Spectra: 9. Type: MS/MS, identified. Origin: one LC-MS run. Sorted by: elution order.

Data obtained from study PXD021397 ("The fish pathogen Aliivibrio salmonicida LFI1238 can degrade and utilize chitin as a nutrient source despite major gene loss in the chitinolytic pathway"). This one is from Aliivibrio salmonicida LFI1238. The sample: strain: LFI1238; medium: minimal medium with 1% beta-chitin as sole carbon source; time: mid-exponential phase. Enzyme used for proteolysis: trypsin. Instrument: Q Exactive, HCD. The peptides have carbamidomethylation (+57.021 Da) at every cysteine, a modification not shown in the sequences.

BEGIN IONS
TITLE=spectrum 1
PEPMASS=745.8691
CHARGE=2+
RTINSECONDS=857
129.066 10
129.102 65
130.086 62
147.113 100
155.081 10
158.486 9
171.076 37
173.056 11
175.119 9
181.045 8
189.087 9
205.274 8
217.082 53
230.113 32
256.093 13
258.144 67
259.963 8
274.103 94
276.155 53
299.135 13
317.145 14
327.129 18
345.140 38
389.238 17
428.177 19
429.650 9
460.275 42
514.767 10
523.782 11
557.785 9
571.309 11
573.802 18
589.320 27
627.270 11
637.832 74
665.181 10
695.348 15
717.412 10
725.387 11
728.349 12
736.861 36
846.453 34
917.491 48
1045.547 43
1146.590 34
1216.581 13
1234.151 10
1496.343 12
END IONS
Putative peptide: TDGATQAEKEALEK - 0.99
Mass error: -1.6 ppm
Peak assignments:
m/z 147.113: y1
m/z 276.155: y2
m/z 389.238: y3
m/z 460.275: y4
m/z 589.320: y5
m/z 717.412: y6
m/z 846.453: y7
m/z 917.491: y8
m/z 1045.547: y9
m/z 1146.590: y10
m/z 573.802: y10(2+)
m/z 637.832: y12(2+)
m/z 695.348: y13(2+)
m/z 217.082: b2
m/z 274.103: b3
m/z 345.140: b4
m/z 129.102: y1-H2O
m/z 130.086: y1-NH3
m/z 258.144: y2-H2O
m/z 571.309: y5-H2O
m/z 514.767: y9-NH3(2+)
m/z 256.093: b3-H2O
m/z 327.129: b4-H2O
m/z 428.177: b5-H2O
m/z 627.270: b7-H2O
m/z 189.087: a2
m/z 317.145: a4
m/z 736.861: precursor-H2O(2+)
m/z 129.066: int. GA
m/z 173.056: int. DG
m/z 230.113: int. TQ

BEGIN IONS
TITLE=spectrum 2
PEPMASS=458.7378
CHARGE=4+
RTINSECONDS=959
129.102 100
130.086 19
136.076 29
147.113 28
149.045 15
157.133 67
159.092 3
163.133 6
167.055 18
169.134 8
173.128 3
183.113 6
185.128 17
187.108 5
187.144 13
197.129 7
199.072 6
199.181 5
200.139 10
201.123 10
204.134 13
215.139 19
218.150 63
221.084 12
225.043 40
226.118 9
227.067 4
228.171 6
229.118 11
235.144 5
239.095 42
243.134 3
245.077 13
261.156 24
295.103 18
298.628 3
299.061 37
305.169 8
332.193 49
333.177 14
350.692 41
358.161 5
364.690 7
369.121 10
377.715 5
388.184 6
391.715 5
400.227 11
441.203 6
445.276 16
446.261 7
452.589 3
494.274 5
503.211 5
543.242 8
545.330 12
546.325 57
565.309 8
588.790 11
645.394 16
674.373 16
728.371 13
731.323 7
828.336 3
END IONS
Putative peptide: ALEDVKSGDDKEVIDAK - 0.99
Mass error: +0.5 ppm
Peak assignments:
m/z 147.113: y1
m/z 218.150: y2
m/z 333.177: y3
m/z 446.261: y4
m/z 545.330: y5
m/z 674.373: y6
m/z 588.790: y11(2+)
m/z 185.128: b2
m/z 129.102: y1-H2O
m/z 130.086: y1-NH3
m/z 200.139: y2-H2O
m/z 201.123: y2-NH3
m/z 157.133: a2
m/z 358.161: int. LED
m/z 388.184: int. KSGD
Probably co-isolated: HKVEAYVTIAGGK/3 at m/z 458.26, with y2 204.134, y3 261.156, y4 332.193, y5 445.276, b4 494.274, y6 546.325, b5 565.309, y7 645.394, b6 728.371

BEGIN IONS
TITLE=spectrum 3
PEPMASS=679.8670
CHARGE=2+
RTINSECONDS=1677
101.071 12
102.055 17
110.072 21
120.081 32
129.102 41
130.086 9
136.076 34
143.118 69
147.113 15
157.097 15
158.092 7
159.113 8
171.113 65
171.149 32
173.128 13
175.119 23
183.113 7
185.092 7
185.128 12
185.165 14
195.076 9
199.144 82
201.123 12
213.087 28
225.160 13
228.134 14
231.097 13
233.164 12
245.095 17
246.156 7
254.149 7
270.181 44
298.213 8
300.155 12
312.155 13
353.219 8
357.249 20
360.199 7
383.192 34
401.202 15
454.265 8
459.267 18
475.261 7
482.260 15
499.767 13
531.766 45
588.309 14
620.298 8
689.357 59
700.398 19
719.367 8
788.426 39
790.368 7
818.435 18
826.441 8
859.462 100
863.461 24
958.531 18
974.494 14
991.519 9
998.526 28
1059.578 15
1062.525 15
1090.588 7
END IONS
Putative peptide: GLETVAVTEVNAR - 0.99
Mass error: -0.5 ppm
Peak assignments:
m/z 175.119: y1
m/z 246.156: y2
m/z 360.199: y3
m/z 459.267: y4
m/z 588.309: y5
m/z 689.357: y6
m/z 788.426: y7
m/z 859.462: y8
m/z 958.531: y9
m/z 1059.578: y10
m/z 171.113: b2
m/z 300.155: b3
m/z 401.202: b4
m/z 158.092: y1-NH3
m/z 383.192: b4-H2O
m/z 482.260: b5-H2O
m/z 143.118: a2
m/z 102.055: Imm-E
Probably co-isolated: GVIVQYGGQTPLK/2 at m/z 680.39, with y1 147.113, b2 157.097, b3 270.181, y3 357.249, y7 700.398, y8 863.461, y9 991.519, y10 1090.588

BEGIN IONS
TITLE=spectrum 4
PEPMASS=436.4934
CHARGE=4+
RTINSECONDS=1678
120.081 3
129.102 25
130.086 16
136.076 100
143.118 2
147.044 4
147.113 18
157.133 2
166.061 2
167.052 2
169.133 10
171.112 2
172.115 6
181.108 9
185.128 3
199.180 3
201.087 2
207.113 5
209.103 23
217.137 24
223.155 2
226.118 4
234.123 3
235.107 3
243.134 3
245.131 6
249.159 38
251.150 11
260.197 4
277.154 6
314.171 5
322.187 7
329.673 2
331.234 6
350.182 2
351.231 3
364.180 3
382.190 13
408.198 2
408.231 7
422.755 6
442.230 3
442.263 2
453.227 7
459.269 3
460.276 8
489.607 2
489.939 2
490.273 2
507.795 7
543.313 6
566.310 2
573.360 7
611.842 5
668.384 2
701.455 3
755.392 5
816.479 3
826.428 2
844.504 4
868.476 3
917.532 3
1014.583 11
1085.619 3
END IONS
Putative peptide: YIMLHAPTDKLEAIK - 0.99
Mass error: +0.5 ppm
Peak assignments:
m/z 147.113: y1
m/z 260.197: y2
m/z 331.234: y3
m/z 460.276: y4
m/z 573.360: y5
m/z 701.455: y6
m/z 351.231: y6(2+)
m/z 816.479: y7
m/z 917.532: y8
m/z 459.269: y8(2+)
m/z 1014.583: y9
m/z 507.795: y9(2+)
m/z 1085.619: y10
m/z 543.313: y10(2+)
m/z 611.842: y11(2+)
m/z 408.231: y11(3+)
m/z 668.384: y12(2+)
m/z 489.607: y13(3+)
m/z 277.154: b2
m/z 408.198: b3
m/z 329.673: b5(2+)
m/z 826.428: b7
m/z 129.102: y1-H2O
m/z 130.086: y1-NH3
m/z 442.263: y4-H2O
m/z 249.159: a2
m/z 157.133: int. AI-CO
m/z 181.108: int. HA-CO
m/z 185.128: int. AI
m/z 201.087: int. EA
m/z 209.103: int. HA
m/z 217.137: int. IM-CO
m/z 223.155: int. LH-CO
m/z 243.134: int. LE
m/z 245.131: int. IM
m/z 251.150: int. LH
m/z 314.171: int. LEA
m/z 322.187: int. LHA
m/z 382.190: int. MLH
m/z 442.230: int. PTDK
m/z 453.227: int. MLHA
m/z 136.076: Imm-Y
m/z 489.939: y13(3+) isotope
m/z 490.273: y13(3+) 2nd isotope

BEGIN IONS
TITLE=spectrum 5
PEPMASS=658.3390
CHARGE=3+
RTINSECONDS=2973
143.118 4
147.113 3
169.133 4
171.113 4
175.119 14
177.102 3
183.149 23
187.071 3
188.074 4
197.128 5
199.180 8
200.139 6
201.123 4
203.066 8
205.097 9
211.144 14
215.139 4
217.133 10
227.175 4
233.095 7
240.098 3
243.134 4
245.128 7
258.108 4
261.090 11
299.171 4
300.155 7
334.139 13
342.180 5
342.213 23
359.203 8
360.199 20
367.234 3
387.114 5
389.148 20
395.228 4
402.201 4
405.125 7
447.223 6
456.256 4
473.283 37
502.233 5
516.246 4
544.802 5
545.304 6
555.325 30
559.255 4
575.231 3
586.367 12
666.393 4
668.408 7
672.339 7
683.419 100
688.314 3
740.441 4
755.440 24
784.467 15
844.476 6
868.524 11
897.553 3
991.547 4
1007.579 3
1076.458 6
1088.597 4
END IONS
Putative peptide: MEQLGLSDSDLTPILGQR - 0.99
Mass error: +0.8 ppm
Peak assignments:
m/z 175.119: y1
m/z 360.199: y3
m/z 473.283: y4
m/z 586.367: y5
m/z 683.419: y6
m/z 342.213: y6(2+)
m/z 784.467: y7
m/z 897.553: y8
m/z 261.090: b2
m/z 389.148: b3
m/z 502.233: b4
m/z 559.255: b5
m/z 672.339: b6
m/z 1076.458: b10
m/z 456.256: y4-NH3
m/z 666.393: y6-NH3
m/z 233.095: a2
m/z 143.118: int. LG-CO
m/z 171.113: int. LG
m/z 183.149: int. PI-CO
m/z 197.128: int. LT-H2O
m/z 199.180: int. IL-CO
m/z 201.123: int. LS
m/z 203.066: int. SD
m/z 211.144: int. PI
m/z 215.139: int. LT
m/z 227.175: int. IL
m/z 240.098: int. EQ-H2O
m/z 258.108: int. EQ
m/z 299.171: int. QLG
m/z 405.125: int. SDSD
Probably co-isolated: FGELLSLPVPSR/2 at m/z 657.88, with b2 205.097, b3 334.139, y3 359.203, b4 447.223, y5 555.325, y6 668.408, y7 755.440, y8 868.524

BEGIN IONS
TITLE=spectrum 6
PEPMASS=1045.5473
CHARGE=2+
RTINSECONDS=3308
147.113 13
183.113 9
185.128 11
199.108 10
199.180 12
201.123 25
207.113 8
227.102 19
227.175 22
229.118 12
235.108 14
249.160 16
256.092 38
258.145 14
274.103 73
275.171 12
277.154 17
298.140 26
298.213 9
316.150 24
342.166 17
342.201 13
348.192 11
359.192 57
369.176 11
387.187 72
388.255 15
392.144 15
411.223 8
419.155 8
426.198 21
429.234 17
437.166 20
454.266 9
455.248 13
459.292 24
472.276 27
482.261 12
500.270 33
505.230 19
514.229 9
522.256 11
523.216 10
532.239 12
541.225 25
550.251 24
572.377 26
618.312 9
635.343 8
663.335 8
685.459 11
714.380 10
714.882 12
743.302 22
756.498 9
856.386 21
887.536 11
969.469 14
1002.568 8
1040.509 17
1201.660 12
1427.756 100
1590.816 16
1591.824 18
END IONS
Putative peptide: ASDILYPEAQDMAILALQK - 0.99
Mass error: +1.7 ppm
Peak assignments:
m/z 147.113: y1
m/z 275.171: y2
m/z 388.255: y3
m/z 459.292: y4
m/z 572.377: y5
m/z 685.459: y6
m/z 756.498: y7
m/z 887.536: y8
m/z 1002.568: y9
m/z 1201.660: y11
m/z 1427.756: y13
m/z 714.380: y13(2+)
m/z 1590.816: y14
m/z 274.103: b3
m/z 387.187: b4
m/z 500.270: b5
m/z 663.335: b6
m/z 258.145: y2-NH3
m/z 256.092: b3-H2O
m/z 369.176: b4-H2O
m/z 482.261: b5-H2O
m/z 359.192: a4
m/z 472.276: a5
m/z 635.343: a6
m/z 185.128: int. AI
m/z 199.108: int. PE-CO
m/z 199.180: int. IL-CO
m/z 201.123: int. DI-CO
m/z 227.102: int. PE
m/z 227.175: int. IL
m/z 229.118: int. DI
m/z 249.160: int. LY-CO
m/z 277.154: int. LY
m/z 298.140: int. PEA
m/z 298.213: int. AIL
m/z 316.150: int. SDI
m/z 342.201: int. DIL
m/z 426.198: int. PEAQ
m/z 429.234: int. SDIL
m/z 541.225: int. PEAQD
m/z 714.882: y13(2+) isotope
m/z 1591.824: y14 isotope

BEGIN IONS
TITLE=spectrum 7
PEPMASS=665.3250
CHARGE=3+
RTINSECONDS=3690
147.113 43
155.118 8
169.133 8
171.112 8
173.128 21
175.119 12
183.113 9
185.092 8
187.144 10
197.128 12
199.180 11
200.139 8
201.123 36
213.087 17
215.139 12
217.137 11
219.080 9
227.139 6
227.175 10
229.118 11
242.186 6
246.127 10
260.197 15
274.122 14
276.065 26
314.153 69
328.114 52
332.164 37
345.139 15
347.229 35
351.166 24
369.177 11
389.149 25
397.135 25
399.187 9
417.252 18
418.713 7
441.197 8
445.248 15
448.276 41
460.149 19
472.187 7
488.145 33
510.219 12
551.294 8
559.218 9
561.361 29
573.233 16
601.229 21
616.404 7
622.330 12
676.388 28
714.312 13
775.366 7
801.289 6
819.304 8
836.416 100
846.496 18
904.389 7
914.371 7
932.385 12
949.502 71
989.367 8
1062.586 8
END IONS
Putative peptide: LSMLPDDCILCDLTSIK - 0.99
Mass error: -1.9 ppm
Peak assignments:
m/z 147.113: y1
m/z 260.197: y2
m/z 347.229: y3
m/z 448.276: y4
m/z 561.361: y5
m/z 676.388: y6
m/z 836.416: y7
m/z 418.713: y7(2+)
m/z 949.502: y8
m/z 1062.586: y9
m/z 775.366: y13(2+)
m/z 201.123: b2
m/z 332.164: b3
m/z 445.248: b4
m/z 932.385: b8
m/z 242.186: y2-H2O
m/z 183.113: b2-H2O
m/z 314.153: b3-H2O
m/z 914.371: b8-H2O
m/z 173.128: a2
m/z 417.252: a4
m/z 904.389: a8
m/z 185.092: int. PD-CO
m/z 187.144: int. LT-CO
m/z 197.128: int. LT-H2O
m/z 199.180: int. IL-CO
m/z 213.087: int. PD
m/z 215.139: int. LT
m/z 219.080: int. SM
m/z 227.175: int. IL
m/z 229.118: int. DL
m/z 246.127: int. CI-CO
m/z 274.122: int. CI
m/z 276.065: int. DC
m/z 328.114: int. PDD
m/z 389.149: int. DCI
m/z 441.197: int. LPDD
m/z 488.145: int. PDDC
m/z 601.229: int. PDDCI
m/z 714.312: int. PDDCIL

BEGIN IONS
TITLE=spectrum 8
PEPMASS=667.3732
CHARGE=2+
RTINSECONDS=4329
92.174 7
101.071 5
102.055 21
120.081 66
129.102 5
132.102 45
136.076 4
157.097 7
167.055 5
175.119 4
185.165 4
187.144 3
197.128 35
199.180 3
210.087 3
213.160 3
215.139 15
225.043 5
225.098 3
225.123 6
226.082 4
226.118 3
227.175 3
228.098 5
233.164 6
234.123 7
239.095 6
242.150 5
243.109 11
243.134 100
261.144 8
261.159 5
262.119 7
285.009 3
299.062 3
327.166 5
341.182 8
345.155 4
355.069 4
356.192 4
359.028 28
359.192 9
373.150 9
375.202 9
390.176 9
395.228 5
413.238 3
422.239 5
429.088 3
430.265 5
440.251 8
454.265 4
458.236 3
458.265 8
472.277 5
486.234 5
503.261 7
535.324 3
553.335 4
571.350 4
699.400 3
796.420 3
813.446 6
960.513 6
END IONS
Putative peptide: VGSTLIQNFLEL - 0.99
Mass error: +2.2 ppm
Peak assignments:
m/z 132.102: y1
m/z 261.144: y2
m/z 157.097: b2
m/z 458.265: b5
m/z 571.350: b6
m/z 699.400: b7
m/z 813.446: b8
m/z 960.513: b9
m/z 243.134: y2-H2O
m/z 226.118: b3-H2O
m/z 327.166: b4-H2O
m/z 440.251: b5-H2O
m/z 553.335: b6-H2O
m/z 796.420: b8-NH3
m/z 129.102: a2
m/z 430.265: a5
m/z 187.144: int. TL-CO
m/z 197.128: int. TL-H2O
m/z 199.180: int. LI-CO
m/z 215.139: int. TL
m/z 227.175: int. LI
m/z 233.164: int. FL-CO
m/z 234.123: int. NF-CO
m/z 242.150: int. IQ
m/z 243.109: int. QN
m/z 261.159: int. FL
m/z 262.119: int. NF
m/z 356.192: int. IQN
m/z 359.192: int. GSTL
m/z 375.202: int. NFL
m/z 390.176: int. QNF
m/z 503.261: int. IQNF
m/z 101.071: Imm-Q
m/z 102.055: Imm-E
m/z 120.081: Imm-F

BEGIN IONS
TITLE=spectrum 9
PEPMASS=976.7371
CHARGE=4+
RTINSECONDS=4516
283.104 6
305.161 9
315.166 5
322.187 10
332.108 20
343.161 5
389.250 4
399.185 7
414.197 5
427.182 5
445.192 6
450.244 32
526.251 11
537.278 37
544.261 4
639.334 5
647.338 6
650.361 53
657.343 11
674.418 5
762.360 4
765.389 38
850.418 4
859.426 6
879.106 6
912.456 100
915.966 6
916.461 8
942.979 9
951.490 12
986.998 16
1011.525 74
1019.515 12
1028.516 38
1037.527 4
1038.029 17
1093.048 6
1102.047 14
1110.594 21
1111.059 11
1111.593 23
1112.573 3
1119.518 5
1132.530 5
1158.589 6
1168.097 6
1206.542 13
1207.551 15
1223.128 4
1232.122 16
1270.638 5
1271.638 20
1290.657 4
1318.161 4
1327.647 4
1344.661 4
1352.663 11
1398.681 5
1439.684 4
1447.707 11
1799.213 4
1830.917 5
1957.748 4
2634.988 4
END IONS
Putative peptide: ESDIVLLATAHEVSHDLAATFLENGCVVFDLSGAFR - 0.99
Mass error: +1.1 ppm
Peak assignments:
m/z 322.187: y2
m/z 450.244: y4
m/z 537.278: y5
m/z 650.361: y6
m/z 765.389: y7
m/z 912.456: y8
m/z 1011.525: y9
m/z 1110.594: y10
m/z 1327.647: y12
m/z 332.108: b3
m/z 445.192: b4
m/z 544.261: b5
m/z 657.343: b6
m/z 859.426: b16(2+)
m/z 1830.917: b17
m/z 915.966: b17(2+)
m/z 951.490: b18(2+)
m/z 986.998: b19(2+)
m/z 1037.527: b20(2+)
m/z 1111.059: b21(2+)
m/z 1232.122: b23(2+)
m/z 305.161: y2-NH3
m/z 427.182: b4-H2O
m/z 526.251: b5-H2O
m/z 639.334: b6-H2O
m/z 850.418: b16-H2O(2+)
m/z 1028.516: b20-H2O(2+)
m/z 1102.047: b21-H2O(2+)
m/z 1158.589: b22-H2O(2+)
m/z 1223.128: b23-H2O(2+)
m/z 414.197: int. LENG
m/z 916.461: b17(2+) isotope
m/z 1111.593: y10 isotope